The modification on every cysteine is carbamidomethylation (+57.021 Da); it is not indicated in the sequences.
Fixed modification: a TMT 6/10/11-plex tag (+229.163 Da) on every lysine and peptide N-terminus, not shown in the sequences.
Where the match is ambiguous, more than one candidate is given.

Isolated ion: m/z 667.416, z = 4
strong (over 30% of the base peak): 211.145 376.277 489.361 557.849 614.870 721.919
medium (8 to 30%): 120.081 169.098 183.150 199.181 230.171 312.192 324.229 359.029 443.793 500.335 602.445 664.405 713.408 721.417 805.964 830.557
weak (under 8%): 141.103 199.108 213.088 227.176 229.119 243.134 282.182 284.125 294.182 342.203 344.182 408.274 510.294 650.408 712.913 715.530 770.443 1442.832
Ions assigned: 721.919 (b9++), 489.361 (y2), 614.870 (b7++), 376.277 (y1), 557.849 (b6++), 230.171 (cleaved tag), 602.445 (y3), 805.964 (b11++), 664.405 (b8++), 169.098 (int. PA), 443.793 (b4++), 199.181 (int. IL-CO), 500.335 (b5++), 713.408 (b9-NH3++), 830.557 (y5), 141.103 (int. PA-CO), 227.176 (int. IL), 770.443 (b10++), 715.530 (y4), 1442.832 (b9), 213.088 (int. DP), 342.203 (int. ILD), 284.125 (int. DPA), 712.913 (b9-H2O++), 229.119 (int. EV), 510.294 (int. PAILD), 282.182 (int. PAI), 408.274 (b3++)
Rank 1: KEVALDNVDPAILDLIIK
Estimated confidence: 99%
PTMs: only the fixed ones; Molecular formula: C114[13C]12H215N24[15N]3O34; Theoretical neutral mass: 2665.6238 Da; Cleavages seen: 14 of 17; Precursor neutral mass: 2665.635 Da

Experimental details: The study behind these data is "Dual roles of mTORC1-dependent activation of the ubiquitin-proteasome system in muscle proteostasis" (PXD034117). This sample is of Mus musculus origin. Experimental condition: material: skeletal muscle. For digestion, trypsin was used. MS instrument: Q Exactive HF.